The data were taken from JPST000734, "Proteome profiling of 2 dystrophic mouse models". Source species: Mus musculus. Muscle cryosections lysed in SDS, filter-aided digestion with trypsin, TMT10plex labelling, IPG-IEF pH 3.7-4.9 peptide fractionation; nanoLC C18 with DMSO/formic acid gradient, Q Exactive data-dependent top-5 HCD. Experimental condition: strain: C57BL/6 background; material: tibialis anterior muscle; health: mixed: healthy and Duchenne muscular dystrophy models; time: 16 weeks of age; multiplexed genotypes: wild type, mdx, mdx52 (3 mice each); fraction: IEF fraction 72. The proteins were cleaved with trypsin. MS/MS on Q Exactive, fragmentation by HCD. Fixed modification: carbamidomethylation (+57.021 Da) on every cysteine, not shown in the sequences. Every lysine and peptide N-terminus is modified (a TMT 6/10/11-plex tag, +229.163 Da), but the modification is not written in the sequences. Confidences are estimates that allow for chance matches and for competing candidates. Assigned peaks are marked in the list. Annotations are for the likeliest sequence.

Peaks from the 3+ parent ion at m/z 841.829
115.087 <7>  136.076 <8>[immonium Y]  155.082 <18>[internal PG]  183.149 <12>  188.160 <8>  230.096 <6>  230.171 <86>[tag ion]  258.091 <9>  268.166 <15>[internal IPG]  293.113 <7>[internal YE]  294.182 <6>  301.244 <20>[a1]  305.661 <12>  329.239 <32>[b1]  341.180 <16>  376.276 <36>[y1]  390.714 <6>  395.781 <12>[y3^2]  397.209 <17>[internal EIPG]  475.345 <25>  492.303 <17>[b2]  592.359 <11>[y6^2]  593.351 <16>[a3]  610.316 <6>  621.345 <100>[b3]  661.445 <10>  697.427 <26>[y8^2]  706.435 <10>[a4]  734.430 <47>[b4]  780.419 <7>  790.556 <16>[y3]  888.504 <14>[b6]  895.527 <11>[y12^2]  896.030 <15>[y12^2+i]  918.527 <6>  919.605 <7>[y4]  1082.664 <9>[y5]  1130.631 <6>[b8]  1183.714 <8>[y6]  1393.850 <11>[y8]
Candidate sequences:
#1 VYEIPGLEPITYEGKK, 99%
PTMs: only the fixed ones
Chemical formula: C110[13C]12H194N21[15N]3O32
Theoretical neutral mass: 2522.4605 Da
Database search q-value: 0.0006
Species: Mus musculus
Neutral mass: 2522.465 Da
Order not shown by the fragments: P5-G6, L7-E8, P9-I10, G14-K15